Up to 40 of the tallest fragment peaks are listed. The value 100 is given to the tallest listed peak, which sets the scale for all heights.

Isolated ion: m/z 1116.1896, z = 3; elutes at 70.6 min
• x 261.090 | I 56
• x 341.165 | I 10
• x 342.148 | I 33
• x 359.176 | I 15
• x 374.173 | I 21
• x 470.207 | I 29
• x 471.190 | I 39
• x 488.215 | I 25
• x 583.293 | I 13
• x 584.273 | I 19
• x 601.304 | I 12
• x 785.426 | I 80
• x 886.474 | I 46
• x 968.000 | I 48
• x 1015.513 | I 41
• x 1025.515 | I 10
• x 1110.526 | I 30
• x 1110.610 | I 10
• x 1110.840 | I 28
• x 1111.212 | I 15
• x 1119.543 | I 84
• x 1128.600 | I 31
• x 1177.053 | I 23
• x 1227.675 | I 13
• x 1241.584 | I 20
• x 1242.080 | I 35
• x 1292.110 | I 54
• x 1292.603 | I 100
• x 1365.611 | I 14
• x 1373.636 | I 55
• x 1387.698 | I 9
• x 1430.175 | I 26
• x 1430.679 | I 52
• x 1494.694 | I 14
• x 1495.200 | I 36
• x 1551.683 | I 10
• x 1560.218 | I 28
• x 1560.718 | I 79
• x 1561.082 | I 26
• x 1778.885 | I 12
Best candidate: QVMELYTEDGMDRPFFC[Carbamidomethyl]VIETPGSGNVVR
Chance of being right: 0.99
Mods: carbamidomethylation on C17; Elemental formula: C145H224N38O47S3; Theoretical neutral mass: 3345.5468 Da; Backbone bonds with an ion: 17 of 28; Organism: Phaeodactylum tricornutum; Residues whose order the peaks leave open: Q1-V2, G10-M11, P14-F16, P22-R29
Assigned peaks: 785.43 y8, 886.47 y9, 1015.51 y10, 1128.60 y11, 1227.68 y12, 1387.70 y13, 1778.89 y16, 968.00 y17²⁺, 1025.52 y18²⁺, 1119.54 y20²⁺, 1177.05 y21²⁺, 1241.58 y22²⁺, 1292.11 y23²⁺, 1373.64 y24²⁺, 1430.18 y25²⁺, 1494.69 y26²⁺, 1560.22 y27²⁺, 359.18 b3, 488.22 b4, 601.30 b5, 1551.68 y27-NH3²⁺, 341.17 b3-H2O, 342.15 b3-NH3, 470.21 b4-H2O, 471.19 b4-NH3, 583.29 b5-H2O, 584.27 b5-NH3, 1110.53 precursor-NH3³⁺, 261.09 ME internal, 374.17 MEL internal, 1242.08 y22²⁺ iso1, 1292.60 y23²⁺ iso1, 1430.68 y25²⁺ iso1, 1495.20 y26²⁺ iso1, 1560.72 y27²⁺ iso1

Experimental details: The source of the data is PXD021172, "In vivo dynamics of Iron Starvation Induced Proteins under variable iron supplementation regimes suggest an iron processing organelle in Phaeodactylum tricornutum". Sample from Phaeodactylum tricornutum. The sample: material: cells. Proteolysis: trypsin. Instrument of acquisition: Q Exactive Plus.